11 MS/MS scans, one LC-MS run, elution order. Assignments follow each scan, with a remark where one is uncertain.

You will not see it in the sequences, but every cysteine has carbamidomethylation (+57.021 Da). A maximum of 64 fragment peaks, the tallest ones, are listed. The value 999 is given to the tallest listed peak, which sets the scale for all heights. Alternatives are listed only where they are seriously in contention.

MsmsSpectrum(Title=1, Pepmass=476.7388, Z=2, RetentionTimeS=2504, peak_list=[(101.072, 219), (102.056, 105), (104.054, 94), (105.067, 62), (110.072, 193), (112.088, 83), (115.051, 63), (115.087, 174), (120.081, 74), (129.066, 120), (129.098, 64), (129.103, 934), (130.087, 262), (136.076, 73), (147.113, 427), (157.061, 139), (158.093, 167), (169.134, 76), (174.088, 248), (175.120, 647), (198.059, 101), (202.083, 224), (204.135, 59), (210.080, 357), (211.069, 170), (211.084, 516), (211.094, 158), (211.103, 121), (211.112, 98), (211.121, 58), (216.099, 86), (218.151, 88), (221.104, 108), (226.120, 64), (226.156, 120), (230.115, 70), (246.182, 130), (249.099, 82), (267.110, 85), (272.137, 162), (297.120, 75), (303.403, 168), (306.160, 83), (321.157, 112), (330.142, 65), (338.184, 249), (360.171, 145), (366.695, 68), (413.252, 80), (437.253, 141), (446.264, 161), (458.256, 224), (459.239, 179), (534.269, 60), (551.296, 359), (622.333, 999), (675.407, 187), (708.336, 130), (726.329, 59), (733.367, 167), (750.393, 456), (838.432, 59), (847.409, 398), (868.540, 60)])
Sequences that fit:
  NSQANVYR picked at isotope +1 | almost certain, 99%
Molecular formula: C39H62N14O14 | Calculated monoisotopic mass: 950.4570 Da | Cleavages seen: 6 of 7
Peak assignments: {"imm. Q": 101.072, "imm. R-17": 112.088, "imm. Y": 136.076, "y1-17": 158.093, "a2": 174.088, "y1": 175.120, "b2": 202.083, "y2-17": 321.157, "b3": 330.142, "y2": 338.184, "y3": 437.253, "y4-17": 534.269, "y4": 551.296, "y5": 622.333, "y6-17": 733.367, "y6": 750.393}

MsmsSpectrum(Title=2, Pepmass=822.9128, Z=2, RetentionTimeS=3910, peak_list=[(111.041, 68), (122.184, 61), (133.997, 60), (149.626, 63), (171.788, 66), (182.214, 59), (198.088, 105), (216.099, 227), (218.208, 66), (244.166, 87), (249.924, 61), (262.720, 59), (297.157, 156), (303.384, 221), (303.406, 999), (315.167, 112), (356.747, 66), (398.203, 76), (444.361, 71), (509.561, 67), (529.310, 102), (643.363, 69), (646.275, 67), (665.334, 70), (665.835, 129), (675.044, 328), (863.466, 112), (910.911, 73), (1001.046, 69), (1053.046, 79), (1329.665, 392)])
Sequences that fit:
  NTVPGDKSAMNPSGIR picked at isotope +1 | highly likely, 90%
Molecular formula: C67H114N22O24S | Calculated monoisotopic mass: 1642.8097 Da | Cleavages seen: 3 of 15
Peak assignments: {"b2-18": 198.088, "b2": 216.099, "b3-18": 297.157, "b3": 315.167, "PGDK internal": 398.203, "y5": 529.310, "y13^2": 665.334, "y13^2 isotope": 665.835, "y13": 1329.665}

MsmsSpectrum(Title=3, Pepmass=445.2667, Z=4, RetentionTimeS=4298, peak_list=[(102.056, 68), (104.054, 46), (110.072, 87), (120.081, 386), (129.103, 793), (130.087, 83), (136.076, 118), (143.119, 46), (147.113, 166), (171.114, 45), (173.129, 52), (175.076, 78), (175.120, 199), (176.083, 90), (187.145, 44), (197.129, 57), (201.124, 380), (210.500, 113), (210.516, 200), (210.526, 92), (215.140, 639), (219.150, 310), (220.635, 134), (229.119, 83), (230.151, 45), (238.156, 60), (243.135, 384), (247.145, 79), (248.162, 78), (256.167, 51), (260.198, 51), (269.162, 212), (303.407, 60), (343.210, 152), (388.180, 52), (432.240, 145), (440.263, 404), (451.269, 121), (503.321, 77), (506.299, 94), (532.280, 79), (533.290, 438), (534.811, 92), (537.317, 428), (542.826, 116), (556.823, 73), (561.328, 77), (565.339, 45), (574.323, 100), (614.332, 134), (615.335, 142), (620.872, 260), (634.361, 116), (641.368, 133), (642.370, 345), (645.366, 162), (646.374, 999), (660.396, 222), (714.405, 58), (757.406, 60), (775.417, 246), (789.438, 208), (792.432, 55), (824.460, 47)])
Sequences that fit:
  RRVGLQMLGTKPPPAR picked at isotope +1 | highly likely, 90%
Molecular formula: C77H137N27O19S | Calculated monoisotopic mass: 1776.0305 Da | Cleavages seen: 6 of 15
Peak assignments: {"imm. M": 104.054, "y1": 175.120, "y4^2": 220.635, "y5^2": 269.162, "y3": 343.210, "y4": 440.263, "b9^2": 506.299, "y5": 537.317, "b10^2": 556.823, "b11^2": 620.872, "b12-18^2": 660.396, "b7-17": 824.460}

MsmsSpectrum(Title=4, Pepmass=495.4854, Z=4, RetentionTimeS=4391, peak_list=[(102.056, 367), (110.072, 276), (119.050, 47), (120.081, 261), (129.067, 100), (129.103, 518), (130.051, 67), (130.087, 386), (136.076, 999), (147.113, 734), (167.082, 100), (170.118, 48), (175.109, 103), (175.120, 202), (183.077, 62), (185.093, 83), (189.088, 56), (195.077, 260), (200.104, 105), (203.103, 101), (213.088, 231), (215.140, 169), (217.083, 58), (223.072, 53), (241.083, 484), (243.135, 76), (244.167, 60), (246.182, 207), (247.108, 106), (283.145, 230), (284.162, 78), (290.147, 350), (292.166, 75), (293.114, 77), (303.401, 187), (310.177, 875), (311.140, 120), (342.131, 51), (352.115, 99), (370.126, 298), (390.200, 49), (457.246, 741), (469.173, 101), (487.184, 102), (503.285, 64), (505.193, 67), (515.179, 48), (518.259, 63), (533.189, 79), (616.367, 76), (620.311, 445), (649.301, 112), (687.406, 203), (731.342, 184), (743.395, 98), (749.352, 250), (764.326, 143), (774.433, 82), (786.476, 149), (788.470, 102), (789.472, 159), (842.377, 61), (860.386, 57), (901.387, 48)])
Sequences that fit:
  LEQAHLQQEHDMLDDR picked at isotope +1 | highly likely, 90%
Molecular formula: C81H128N26O30S | Calculated monoisotopic mass: 1976.9010 Da | Cleavages seen: 7 of 15
Peak assignments: {"imm. E": 102.056, "imm. H": 110.072, "y1": 175.120, "a2": 215.140, "b2": 243.135, "y2": 290.147, "y4": 518.259, "y5": 649.301, "y6": 764.326, "y7": 901.387}

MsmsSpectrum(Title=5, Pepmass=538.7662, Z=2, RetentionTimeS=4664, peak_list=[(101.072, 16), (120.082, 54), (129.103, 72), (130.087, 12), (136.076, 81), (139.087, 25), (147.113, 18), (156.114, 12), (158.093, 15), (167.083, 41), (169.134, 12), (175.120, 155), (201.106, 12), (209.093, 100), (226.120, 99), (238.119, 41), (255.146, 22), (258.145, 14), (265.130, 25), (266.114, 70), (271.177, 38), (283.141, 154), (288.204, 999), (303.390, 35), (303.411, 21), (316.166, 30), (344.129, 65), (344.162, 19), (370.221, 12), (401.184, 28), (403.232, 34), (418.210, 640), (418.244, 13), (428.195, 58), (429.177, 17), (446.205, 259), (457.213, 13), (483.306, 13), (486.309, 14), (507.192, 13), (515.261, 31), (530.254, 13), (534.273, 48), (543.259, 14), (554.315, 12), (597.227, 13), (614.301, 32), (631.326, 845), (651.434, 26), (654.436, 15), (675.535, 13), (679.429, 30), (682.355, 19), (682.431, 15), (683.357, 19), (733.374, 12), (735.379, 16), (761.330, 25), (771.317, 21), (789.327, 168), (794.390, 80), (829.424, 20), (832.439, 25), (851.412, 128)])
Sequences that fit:
  KN(-nh3)GYPMDIR | more likely than not, 75%
  other | less likely, 25%
Peak assignments: {"imm. Y": 136.076, "y1-17": 158.093, "y1": 175.120, "b2-17": 209.093, "b2": 226.120, "a3": 255.146, "b3-18": 265.130, "b3-17": 266.114, "y2-17": 271.177, "b3": 283.141, "y2": 288.204, "y5^2": 316.166, "PMD internal": 344.129, "y3": 403.232, "a4": 418.210, "b4-18": 428.195, "b4-17": 429.177, "b4": 446.205, "PMDI internal": 457.213, "YPMD internal": 507.192, "a5": 515.261, "parent-17^2": 530.254, "y4": 534.273, "b5": 543.259, "y5-17": 614.301, "y5": 631.326, "a7": 761.330, "b7-18": 771.317, "b7": 789.327, "y6": 794.390, "y7": 851.412}

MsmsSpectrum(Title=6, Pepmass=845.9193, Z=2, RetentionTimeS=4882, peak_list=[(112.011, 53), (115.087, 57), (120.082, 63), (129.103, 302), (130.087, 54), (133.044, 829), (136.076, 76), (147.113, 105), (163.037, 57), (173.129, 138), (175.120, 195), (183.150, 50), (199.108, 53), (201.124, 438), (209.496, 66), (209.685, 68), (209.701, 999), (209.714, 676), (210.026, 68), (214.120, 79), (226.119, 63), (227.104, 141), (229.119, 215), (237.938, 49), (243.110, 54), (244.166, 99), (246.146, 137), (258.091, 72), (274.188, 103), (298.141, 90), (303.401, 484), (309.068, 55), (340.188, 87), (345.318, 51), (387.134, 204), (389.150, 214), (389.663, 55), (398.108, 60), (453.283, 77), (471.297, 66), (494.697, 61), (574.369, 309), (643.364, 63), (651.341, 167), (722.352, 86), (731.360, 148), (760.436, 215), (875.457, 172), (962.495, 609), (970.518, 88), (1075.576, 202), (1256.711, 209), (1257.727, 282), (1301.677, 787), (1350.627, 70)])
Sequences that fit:
  DICPEISDADTGKIR picked at isotope +1 | almost certain, 99%
Molecular formula: C69H116N20O27S | Calculated monoisotopic mass: 1688.8039 Da | Cleavages seen: 8 of 14
Peak assignments: {"imm. C(cam)": 133.044, "y1": 175.120, "a2": 201.124, "b2": 229.119, "PEI internal": 340.188, "CPE internal": 387.134, "b3": 389.150, "y5": 574.369, "y12^2": 651.341, "y13-18^2": 722.352, "y13^2": 731.360, "y7": 760.436, "y8": 875.457, "y9": 962.495, "y10": 1075.576, "y12": 1301.677}

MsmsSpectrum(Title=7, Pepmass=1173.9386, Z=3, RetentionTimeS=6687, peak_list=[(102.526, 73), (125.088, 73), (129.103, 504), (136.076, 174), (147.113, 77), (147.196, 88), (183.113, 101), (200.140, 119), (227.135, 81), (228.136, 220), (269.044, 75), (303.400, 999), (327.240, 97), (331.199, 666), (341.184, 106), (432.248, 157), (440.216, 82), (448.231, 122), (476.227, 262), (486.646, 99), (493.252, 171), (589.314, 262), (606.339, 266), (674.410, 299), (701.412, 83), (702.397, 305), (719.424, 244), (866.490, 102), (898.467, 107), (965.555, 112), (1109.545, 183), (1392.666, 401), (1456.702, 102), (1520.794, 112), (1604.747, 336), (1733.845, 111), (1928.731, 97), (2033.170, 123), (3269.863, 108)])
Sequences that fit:
  QVAGHLIFVNSTAGVAGYKPDPADESLNAYTPSK picked at isotope +2 | highly likely, 90%
Molecular formula: C157H241N41O51 | Calculated monoisotopic mass: 3516.7525 Da | Cleavages seen: 12 of 33
Peak assignments: {"y1-18": 129.103, "imm. Y": 136.076, "y1": 147.113, "a2": 200.140, "b2": 228.136, "y3": 331.199, "KPD internal": 341.184, "y4": 432.248, "b5-17": 476.227, "b5": 493.252, "b6-17": 589.314, "b6": 606.339, "b7-18": 701.412, "b7-17": 702.397, "b7": 719.424, "b8": 866.490, "b9": 965.555, "y10": 1109.545, "y13": 1392.666, "y28^2": 1456.702, "y15": 1604.747}

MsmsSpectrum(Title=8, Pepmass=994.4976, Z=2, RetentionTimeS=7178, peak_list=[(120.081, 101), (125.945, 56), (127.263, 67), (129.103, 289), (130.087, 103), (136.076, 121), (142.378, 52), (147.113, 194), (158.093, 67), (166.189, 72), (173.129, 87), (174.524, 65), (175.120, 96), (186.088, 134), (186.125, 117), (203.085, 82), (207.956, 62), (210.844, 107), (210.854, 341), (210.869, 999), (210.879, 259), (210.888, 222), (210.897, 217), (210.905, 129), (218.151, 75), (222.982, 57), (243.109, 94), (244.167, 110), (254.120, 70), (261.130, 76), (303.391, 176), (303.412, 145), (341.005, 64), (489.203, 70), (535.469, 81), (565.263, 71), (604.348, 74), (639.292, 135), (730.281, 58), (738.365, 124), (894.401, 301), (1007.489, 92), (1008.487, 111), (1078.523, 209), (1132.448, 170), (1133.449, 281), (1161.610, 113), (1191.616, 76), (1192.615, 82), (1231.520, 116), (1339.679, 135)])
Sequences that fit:
  GKEFDAFLAIGGGSAMDTAK picked at isotope +2 | highly likely, 90%
Molecular formula: C87H136N22O29S | Calculated monoisotopic mass: 1984.9564 Da | Cleavages seen: 8 of 19
Peak assignments: {"imm. F": 120.081, "y1-18": 129.103, "y1-17": 130.087, "y1": 147.113, "b2": 186.125, "y2": 218.151, "y5": 565.263, "y10": 894.401, "y11": 1007.489, "y11 isotope": 1008.487, "y12": 1078.523, "y13": 1191.616, "y13 isotope": 1192.615}

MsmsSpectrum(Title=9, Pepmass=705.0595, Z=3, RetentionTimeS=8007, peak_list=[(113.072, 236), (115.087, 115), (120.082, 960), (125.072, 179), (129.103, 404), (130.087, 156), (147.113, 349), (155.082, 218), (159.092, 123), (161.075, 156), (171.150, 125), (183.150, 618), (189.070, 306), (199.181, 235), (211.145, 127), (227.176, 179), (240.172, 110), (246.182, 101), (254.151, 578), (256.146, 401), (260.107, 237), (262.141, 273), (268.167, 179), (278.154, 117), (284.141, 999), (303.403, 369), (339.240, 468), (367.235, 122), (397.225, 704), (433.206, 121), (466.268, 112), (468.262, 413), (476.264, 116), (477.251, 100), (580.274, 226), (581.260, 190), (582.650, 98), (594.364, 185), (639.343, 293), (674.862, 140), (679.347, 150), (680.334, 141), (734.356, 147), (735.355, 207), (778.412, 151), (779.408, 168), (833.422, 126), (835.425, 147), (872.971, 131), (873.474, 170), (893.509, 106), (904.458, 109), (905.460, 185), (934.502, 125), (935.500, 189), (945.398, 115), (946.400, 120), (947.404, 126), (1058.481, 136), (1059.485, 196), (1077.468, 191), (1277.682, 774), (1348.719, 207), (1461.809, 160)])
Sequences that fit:
  VGPLPWLAPATDDAIKGYVK picked at isotope +2 | almost certain, 99%
Molecular formula: C100H155N23O27 | Calculated monoisotopic mass: 2110.1463 Da | Cleavages seen: 10 of 19
Peak assignments: {"a2": 129.103, "y1-17": 130.087, "y1": 147.113, "imm. W": 159.092, "y2": 246.182, "b3": 254.151, "GPL internal": 268.167, "a4": 339.240, "b4": 367.235, "LPW internal": 397.225, "y4": 466.268, "PWLA internal": 468.262, "y5": 594.364, "y12^2": 639.343, "y13^2": 674.862, "y16^2": 872.971, "y16^2 isotope": 873.474, "y8": 893.509, "y12": 1277.682, "y13": 1348.719, "y14": 1461.809}

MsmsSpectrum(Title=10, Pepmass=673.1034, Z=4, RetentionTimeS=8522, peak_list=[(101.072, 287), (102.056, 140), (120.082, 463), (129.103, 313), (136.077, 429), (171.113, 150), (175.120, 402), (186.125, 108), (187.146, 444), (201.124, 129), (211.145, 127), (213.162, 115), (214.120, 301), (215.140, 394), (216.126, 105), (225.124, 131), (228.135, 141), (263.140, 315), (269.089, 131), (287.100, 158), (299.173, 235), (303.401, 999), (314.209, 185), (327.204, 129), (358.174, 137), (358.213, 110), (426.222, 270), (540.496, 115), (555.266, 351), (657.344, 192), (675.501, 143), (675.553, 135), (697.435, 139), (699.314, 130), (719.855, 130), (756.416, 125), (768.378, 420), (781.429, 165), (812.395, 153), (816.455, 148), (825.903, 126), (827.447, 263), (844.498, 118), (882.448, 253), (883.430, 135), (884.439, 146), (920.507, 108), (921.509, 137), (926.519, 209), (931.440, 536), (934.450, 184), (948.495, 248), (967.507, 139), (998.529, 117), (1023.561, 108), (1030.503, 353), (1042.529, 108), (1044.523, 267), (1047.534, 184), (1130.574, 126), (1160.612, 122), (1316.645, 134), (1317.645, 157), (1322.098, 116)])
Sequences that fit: unidentified

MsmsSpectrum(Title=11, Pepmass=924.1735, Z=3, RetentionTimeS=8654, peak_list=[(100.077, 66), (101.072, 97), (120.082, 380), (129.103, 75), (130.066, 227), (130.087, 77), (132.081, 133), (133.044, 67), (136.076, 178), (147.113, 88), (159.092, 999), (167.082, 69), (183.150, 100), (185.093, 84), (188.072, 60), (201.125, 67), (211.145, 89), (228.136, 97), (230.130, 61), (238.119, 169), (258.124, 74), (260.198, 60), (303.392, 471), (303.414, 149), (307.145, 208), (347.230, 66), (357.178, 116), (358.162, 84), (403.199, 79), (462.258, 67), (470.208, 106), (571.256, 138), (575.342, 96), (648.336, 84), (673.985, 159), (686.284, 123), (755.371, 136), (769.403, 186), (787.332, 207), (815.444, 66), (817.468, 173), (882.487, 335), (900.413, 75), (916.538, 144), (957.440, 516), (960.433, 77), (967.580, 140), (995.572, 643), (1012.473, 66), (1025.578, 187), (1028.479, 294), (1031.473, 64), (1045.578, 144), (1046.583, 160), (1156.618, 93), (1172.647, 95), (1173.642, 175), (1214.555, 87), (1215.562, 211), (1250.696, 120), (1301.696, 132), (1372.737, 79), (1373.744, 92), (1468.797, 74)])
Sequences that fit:
  RPTVEWILPSAFAQQEVELLDSLK picked at isotope +1 | almost certain, 99%
Molecular formula: C127H201N31O38 | Calculated monoisotopic mass: 2768.4749 Da | Cleavages seen: 15 of 23
Peak assignments: {"imm. Q": 101.072, "imm. F": 120.082, "y1-18": 129.103, "y1-17": 130.087, "y1": 147.113, "imm. W": 159.092, "PS-18 internal": 167.082, "LP-28 internal": 183.150, "PS internal": 185.093, "TV internal": 201.125, "LP internal": 211.145, "y2": 260.198, "y3": 347.230, "QEV internal": 357.178, "EVE internal": 358.162, "PSAF internal": 403.199, "y4": 462.258, "y5": 575.342, "b6": 769.403, "y7": 817.468, "b7": 882.487, "y8": 916.538, "a8": 967.580, "b8": 995.572, "y9": 1045.578, "y9 isotope": 1046.583, "y10-17": 1156.618, "y10": 1173.642, "b11": 1250.696, "y11": 1301.696, "y12": 1372.737, "y12 isotope": 1373.744, "b13": 1468.797}

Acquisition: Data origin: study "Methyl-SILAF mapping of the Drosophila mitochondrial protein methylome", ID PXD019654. Species: Drosophila melanogaster. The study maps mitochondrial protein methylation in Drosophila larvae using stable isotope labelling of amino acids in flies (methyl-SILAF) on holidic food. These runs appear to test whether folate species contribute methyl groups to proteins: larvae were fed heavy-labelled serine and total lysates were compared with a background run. Enzymatic digestion was performed using trypsin. These are HCD spectra.